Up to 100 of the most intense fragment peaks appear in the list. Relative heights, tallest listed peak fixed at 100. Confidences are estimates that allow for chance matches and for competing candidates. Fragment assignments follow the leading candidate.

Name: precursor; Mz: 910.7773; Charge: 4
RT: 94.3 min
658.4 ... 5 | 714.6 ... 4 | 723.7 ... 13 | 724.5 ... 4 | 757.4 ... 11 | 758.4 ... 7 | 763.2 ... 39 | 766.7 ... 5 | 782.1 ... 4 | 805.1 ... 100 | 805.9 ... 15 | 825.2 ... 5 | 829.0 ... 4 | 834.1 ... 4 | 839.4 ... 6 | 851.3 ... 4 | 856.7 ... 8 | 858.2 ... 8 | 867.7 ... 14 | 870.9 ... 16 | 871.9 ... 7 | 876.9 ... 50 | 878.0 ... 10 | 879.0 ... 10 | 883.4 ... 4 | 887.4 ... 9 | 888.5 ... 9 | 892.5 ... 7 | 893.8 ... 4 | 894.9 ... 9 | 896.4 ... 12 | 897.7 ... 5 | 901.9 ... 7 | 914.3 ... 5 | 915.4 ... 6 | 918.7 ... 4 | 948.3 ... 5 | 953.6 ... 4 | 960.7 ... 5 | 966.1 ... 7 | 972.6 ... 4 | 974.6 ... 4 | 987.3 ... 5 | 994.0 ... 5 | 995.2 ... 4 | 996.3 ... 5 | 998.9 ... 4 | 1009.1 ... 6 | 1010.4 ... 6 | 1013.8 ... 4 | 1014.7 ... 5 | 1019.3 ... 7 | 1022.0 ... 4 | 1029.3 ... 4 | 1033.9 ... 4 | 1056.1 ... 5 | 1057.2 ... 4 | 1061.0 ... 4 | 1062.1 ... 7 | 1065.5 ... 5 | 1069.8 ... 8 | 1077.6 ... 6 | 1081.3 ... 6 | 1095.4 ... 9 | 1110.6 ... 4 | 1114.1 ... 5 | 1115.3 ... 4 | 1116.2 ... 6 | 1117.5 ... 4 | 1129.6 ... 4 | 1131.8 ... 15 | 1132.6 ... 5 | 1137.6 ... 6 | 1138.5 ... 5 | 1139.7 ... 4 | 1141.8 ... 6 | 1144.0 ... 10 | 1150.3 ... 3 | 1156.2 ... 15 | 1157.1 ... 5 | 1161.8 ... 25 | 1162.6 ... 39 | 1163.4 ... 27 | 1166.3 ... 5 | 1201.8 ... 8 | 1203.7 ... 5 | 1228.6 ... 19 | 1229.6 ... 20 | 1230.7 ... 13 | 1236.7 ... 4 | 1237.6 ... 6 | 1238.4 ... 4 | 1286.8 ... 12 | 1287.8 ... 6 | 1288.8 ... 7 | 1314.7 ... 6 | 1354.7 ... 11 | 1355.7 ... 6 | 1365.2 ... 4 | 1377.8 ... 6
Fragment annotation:
* 1228.6 = y11
* 1144.0 = y16++
* 763.2 = y16+++
* 658.4 = b4
* 757.4 = b5 +V
* 1354.7 = b11
* 723.7 = b14+++ +K(tmt)VK(tmt)
* 805.1 = b16+++ +ED
* 876.9 = b18+++ +SQ
* 1156.2 = b26+++
* 896.4 = y8-H2O
* 1355.7 = b11 isotope
Top hit: (tmt)-QTQAVLQAVADK(tmt)VK(tmt)EDSQVPATQTLQR
Confidence: 95%
Mods: a TMT 6/10/11-plex tag on the N-terminus, a TMT 6/10/11-plex tag on K12 and a TMT 6/10/11-plex tag on K14 | Bonds covered: 7 of 26 | Protein: A-kinase anchor protein 12 (Akap12, Q9WTQ5) | Location: 1017-1043 | Observed mass: 3639.080 Da | Order not fixed by the main ion series: Q1-A4, L6-D11, K12-K14, E15-D16, S17-Q18, V19-Q26

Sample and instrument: organism=Mus musculus. Proteolysis: trypsin. Note that the data were acquired on LTQ Orbitrap Velos with CID fragmentation. Low-resolution MS/MS; allow 0.5 m/z on fragment masses.